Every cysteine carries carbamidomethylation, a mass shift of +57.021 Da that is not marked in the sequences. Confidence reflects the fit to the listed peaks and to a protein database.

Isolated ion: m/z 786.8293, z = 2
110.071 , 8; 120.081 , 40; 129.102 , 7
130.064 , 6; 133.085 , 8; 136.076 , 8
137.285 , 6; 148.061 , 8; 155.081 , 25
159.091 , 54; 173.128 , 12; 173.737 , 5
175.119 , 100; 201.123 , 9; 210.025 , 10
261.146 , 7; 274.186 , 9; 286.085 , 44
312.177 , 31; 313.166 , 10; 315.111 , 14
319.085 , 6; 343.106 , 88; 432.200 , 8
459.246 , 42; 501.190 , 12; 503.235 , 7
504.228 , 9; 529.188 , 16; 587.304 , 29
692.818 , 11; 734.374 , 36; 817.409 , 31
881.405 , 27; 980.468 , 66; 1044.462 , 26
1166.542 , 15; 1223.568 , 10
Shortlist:
1. (fo)-CPGWYM(ox)FQFHR: good, 90%
PTMs: formylation on the N-terminus and oxidation on M6
Elemental formula: C73H93N19O17S2
Mass error: +0.1 ppm
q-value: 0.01
Protein: DNA (cytosine-5)-methyltransferase 3-like (Dnmt3l, Q9CWR8)
Location: 291-301
Observed mass: 1571.644 Da
Order not fixed by the main ion series: none
Assignments: 110.071 immonium H, 120.081 immonium F, 136.076 immonium Y, 155.081 int(PG), 159.091 immonium W, 175.119 y1, 286.085 b2, 312.177 y2, 315.111 a3, 343.106 b3, 459.246 y3, 501.190 a4, 529.188 b4, 587.304 y4, 692.818 y10(2+), 734.374 y5, 817.409 y6-64, 881.405 y6, 980.468 y7-64, 1044.462 y7, 1223.568 y9-64

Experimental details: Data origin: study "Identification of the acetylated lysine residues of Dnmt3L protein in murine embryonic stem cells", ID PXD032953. Sample from Mus musculus. Conditions of this sample: strain: embryonic stem cells; material: FLAG immunoprecipitate, gel band near 50 kDa; extract: anti-FLAG immunoprecipitation, in-gel trypsin/LysC digest. Peptides were generated by digestion with trypsin. Analysis was carried out on Q Exactive.